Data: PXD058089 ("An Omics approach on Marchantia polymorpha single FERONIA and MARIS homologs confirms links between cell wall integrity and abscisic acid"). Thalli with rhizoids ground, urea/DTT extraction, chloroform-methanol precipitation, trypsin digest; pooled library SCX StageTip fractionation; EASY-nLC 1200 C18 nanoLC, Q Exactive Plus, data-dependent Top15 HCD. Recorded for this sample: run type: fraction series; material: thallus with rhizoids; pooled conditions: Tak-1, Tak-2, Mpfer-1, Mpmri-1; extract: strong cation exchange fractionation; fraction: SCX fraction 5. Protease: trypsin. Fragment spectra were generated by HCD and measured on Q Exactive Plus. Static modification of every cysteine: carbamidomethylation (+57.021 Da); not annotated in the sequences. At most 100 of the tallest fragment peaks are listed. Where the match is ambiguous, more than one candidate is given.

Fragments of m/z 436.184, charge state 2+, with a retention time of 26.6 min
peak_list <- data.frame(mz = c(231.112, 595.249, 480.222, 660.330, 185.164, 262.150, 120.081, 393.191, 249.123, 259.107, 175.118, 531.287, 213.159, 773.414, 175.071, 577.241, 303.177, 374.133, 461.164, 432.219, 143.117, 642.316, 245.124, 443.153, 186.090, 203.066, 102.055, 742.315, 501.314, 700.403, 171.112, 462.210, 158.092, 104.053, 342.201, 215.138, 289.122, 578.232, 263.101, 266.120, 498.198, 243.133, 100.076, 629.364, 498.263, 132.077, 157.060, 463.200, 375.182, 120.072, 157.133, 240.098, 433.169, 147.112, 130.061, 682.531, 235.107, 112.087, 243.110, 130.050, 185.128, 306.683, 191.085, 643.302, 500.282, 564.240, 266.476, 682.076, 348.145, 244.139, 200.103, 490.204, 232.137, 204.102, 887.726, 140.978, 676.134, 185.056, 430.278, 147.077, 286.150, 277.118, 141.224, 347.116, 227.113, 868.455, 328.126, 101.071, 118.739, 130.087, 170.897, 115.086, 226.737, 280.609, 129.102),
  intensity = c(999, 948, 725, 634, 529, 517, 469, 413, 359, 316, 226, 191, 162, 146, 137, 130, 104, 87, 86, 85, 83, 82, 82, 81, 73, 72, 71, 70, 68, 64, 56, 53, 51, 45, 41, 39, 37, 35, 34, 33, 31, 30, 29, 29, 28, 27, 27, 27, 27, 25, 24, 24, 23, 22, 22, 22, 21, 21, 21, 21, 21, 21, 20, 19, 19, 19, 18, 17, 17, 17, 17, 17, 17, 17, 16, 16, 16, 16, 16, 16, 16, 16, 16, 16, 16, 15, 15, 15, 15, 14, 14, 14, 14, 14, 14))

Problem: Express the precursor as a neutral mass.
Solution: Multiplying (m/z − 1.00728) by 2 gives a neutral mass of 870.353 Da.

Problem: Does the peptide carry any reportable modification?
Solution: No, nothing to report.

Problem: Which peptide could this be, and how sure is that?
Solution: EFDSMSR
Est. probability: 0.99
Lower-ranked matches: none found

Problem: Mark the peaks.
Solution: [(102.06, "a1"), (104.05, "imm M"), (112.09, "imm R-NH3"), (120.08, "imm F"), (158.09, "y1-NH3"), (175.07, "int(DS-CO)"), (175.12, "y1"), (185.06, "int(DS-H2O)"), (203.07, "int(DS)"), (235.11, "int(FD-CO)"), (244.14, "y2-H2O"), (245.12, "y2-NH3"), (249.12, "a2"), (259.11, "b2-H2O"), (262.15, "y2"), (263.10, "int(FD)"), (277.12, "b2"), (289.12, "y5-H2O++"), (374.13, "b3-H2O"), (375.18, "y3-H2O"), (393.19, "y3"), (461.16, "b4-H2O"), (462.21, "y4-H2O"), (463.20, "y4-NH3"), (480.22, "y4"), (577.24, "y5-H2O"), (595.25, "y5"), (742.32, "y6")]
Probably mixed in: VLEVEQR (2+), giving b2 213.16, y2 303.18, b3 342.20, y3 432.22, y4 531.29, y5 660.33, y6 773.41